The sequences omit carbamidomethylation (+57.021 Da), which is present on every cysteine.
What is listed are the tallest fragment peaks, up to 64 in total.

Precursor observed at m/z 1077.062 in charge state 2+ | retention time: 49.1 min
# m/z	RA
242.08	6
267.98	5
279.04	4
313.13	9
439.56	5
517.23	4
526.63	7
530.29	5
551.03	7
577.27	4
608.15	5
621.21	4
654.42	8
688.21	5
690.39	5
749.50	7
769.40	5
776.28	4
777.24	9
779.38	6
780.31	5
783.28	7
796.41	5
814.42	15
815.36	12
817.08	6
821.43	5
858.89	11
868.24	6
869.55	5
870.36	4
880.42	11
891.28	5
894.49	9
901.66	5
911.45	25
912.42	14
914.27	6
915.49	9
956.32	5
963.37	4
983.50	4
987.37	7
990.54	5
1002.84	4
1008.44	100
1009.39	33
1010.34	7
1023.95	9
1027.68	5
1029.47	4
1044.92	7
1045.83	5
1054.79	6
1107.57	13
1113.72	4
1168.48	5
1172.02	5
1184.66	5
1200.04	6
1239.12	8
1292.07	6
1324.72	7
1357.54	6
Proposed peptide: LQAIIDAASYVPPPPSEEQK - 90%
Modifications: none; Chemical formula: C97H153N23O32; Monoisotopic mass: 2152.1052 Da; Explained intensity: 45%; Bonds covered: 7 of 19; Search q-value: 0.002; Precursor neutral mass: 2152.109 Da; Stretches of unproven order: L1-Q2, I4-D6, A7-Y10, P14-K20
Explained peaks: 242.08 [b2]; 313.13 [b3]; 654.42 [b6]; 779.38 [b8-NH3]; 814.42 [y7]; 894.49 [y8-NH3]; 911.45 [y8]; 912.42 [y8 isotope]; 990.54 [y9-H2O]; 1008.44 [y9]; 1009.39 [y9 isotope]; 1029.47 [b10-NH3]; 1107.57 [y10]

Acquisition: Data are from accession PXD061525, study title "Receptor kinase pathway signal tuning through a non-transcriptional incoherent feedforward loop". Sample source (organism): Arabidopsis thaliana. Enzymatic digestion was performed using trypsin. Note that the instrument was Orbitrap Fusion. Expect fragment mass errors of up to 0.5 m/z.